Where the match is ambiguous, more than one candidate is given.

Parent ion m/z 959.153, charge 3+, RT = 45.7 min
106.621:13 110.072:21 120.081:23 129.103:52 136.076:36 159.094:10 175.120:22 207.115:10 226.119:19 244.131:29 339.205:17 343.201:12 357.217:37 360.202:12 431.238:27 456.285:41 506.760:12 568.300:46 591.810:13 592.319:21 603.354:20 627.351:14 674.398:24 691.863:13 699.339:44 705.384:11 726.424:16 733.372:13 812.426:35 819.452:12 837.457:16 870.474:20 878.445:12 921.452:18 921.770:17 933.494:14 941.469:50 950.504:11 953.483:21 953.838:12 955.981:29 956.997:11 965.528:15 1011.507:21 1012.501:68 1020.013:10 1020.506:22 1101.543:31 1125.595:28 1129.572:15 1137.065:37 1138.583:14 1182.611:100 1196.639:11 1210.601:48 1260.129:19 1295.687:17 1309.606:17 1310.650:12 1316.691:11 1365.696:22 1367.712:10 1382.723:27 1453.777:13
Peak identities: y1 = 175.120, y3 = 360.202, y4 = 431.238, y5 = 568.300, y6 = 699.339, y7 = 812.426, y8 = 941.469, y9 = 1012.501, y9++ = 506.760, y10 = 1125.595, y11 = 1182.611, y11++ = 591.810, y12 = 1295.687, y13 = 1382.723, y13++ = 691.863, y14 = 1453.777, y19++ = 955.981, y20++ = 1020.013, y21++ = 1101.543, y22++ = 1137.065, y23++ = 1210.601, y24++ = 1260.129, y25++ = 1316.691, b2 = 244.131, b3 = 357.217, b4 = 456.285, b5 = 603.354, b6 = 674.398, b7 = 837.457, b8 = 965.528, b12 = 1309.606, y13-NH3 = 1365.696, y20-NH3++ = 1011.507, b2-H2O = 226.119, b3-H2O = 339.205, b7-H2O = 819.452, prec-NH3+++ = 953.483, imm(H) = 110.072, imm(F) = 120.081, imm(Y) = 136.076, y20++ iso1 = 1020.506
Top candidate: DKIVFAYQGDGDLASIGLAEIMHAANR (0.99)
Matched intensity: 76%
Backbone bonds with an ion: 21 of 26
Protein match: Pyruvate ferredoxin/flavodoxin oxidoreductase, beta subunit, putative (DVU_3348, Q725S6)
Position in protein: 79-105
Taxon: Nitratidesulfovibrio vulgaris
Precursor neutral mass: 2874.437 Da
Order taken from the database: D1-K2, G9-D12, A25-N26

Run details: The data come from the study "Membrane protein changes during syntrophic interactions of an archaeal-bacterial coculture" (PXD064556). The study covers Nitratidesulfovibrio vulgaris str. Hildenborough and Methanococcus maripaludis S2. Experimental condition: material: whole cells; medium: CCMA medium, anaerobic, 37 °C; time: stationary phase. For digestion, trypsin was used. For these measurements the instrument was Orbitrap Exploris 480 and fragmentation was done by HCD.